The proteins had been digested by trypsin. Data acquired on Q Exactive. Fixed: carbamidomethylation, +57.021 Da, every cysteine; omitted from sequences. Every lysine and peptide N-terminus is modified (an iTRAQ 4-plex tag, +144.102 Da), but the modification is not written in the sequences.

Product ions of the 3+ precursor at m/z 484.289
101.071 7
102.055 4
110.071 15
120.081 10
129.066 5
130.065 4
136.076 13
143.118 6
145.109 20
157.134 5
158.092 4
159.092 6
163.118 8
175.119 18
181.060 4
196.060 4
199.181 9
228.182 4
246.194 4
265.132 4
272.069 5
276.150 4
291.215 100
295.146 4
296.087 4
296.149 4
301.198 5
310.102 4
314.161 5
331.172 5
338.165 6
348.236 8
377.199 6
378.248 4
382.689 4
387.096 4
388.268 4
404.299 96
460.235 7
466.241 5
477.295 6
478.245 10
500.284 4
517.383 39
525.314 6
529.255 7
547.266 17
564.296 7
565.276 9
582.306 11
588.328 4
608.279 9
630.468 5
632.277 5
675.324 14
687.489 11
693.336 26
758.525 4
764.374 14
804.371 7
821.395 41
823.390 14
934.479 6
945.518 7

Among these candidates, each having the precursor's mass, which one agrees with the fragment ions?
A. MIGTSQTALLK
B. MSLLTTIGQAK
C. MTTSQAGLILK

C
Count the b and y ions that match: 5 for A, 2 for B and 14 for C.

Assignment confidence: 99%
Identified fragments:
imm. Q	101.071
int(AG)	129.066
cleaved tag	145.109
b1	276.150
y1	291.215
b2	377.199
y2	404.299
b3-18	460.235
b3	478.245
y3	517.383
b4-18	547.266
b4	565.276
y4	630.468
b5-18	675.324
y5	687.489
b5	693.336
y6	758.525
b6	764.374
b7-17	804.371
b7	821.395
b8	934.479